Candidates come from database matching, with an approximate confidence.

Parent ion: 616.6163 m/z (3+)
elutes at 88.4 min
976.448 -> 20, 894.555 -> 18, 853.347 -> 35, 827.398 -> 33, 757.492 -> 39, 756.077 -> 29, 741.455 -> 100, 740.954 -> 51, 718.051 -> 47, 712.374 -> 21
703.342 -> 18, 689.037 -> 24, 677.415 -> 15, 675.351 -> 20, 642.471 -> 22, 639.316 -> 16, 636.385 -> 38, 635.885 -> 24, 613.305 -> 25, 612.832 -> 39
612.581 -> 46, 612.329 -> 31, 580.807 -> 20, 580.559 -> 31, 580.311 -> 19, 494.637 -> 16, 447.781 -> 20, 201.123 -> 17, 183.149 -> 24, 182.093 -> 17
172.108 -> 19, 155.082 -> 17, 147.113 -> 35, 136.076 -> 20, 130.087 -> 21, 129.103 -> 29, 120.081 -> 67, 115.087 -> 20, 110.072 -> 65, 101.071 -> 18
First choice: EHWGLDDPADVMTFSK, fairly confident
Modified residues: none | Intensity explained: 28% | Bonds covered: 5 of 15 | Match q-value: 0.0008 | Taxon: Mus musculus | Peptide ends: one end was not made by the enzyme
Fragment ions:
120.08,Imm-F
110.07,Imm-H
147.11,y(1)
853.35,b(7)
827.40,y(7)
129.10,y(1)-H2O
613.31,y(5)
712.37,y(6)
130.09,y(1)-NH3

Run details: Material from Mus musculus was analysed. Recorded for this sample: strain: C57BL/10J; extract: SDS lysate, MED FASP LysC and trypsin digest. The digestion used trypsin. Acquisition details: instrument Q Exactive HF, fragmentation HCD.